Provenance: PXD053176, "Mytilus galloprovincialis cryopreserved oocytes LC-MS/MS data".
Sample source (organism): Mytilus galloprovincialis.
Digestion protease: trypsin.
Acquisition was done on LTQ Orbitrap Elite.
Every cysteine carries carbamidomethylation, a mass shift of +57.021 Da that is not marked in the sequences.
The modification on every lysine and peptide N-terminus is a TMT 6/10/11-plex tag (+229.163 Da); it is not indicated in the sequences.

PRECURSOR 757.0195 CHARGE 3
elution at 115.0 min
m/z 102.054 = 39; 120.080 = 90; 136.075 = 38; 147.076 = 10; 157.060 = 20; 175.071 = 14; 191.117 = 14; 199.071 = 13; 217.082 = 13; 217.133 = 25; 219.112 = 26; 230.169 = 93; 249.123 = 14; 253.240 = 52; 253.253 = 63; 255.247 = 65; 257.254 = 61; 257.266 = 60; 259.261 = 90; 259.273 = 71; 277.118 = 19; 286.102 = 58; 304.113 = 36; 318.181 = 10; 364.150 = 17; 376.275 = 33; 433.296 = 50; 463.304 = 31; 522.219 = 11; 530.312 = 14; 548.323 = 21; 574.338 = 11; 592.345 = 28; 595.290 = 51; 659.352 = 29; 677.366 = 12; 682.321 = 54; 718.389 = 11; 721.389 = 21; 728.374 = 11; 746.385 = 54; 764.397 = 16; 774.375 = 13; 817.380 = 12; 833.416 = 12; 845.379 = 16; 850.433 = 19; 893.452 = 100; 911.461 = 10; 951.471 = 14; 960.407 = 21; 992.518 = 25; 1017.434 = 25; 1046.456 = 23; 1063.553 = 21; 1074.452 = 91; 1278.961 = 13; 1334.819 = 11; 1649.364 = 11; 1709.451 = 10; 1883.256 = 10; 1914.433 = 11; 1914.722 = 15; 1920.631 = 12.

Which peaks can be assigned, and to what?
y1 +K = 376.275 | y2 +S = 463.304 | y3 +E = 592.345 | y4 +E = 721.389 | y5 +E = 850.433 | y6 +T = 951.471 | b3 +SYD = 595.290 | b4 +S = 682.321 | b5 +Y = 845.379 | b6 +D = 960.407 | b7 +G = 1017.434 | b8 +G = 1074.452 | y3-H2O = 574.338 | y5-NH3 = 833.416 | a8 = 1046.456 | imm. E = 102.054 | imm. F = 120.080 | imm. Y = 136.075 | tag ion = 230.169

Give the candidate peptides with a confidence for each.
* SYDSYDGGPFTEEESK, probability 0.99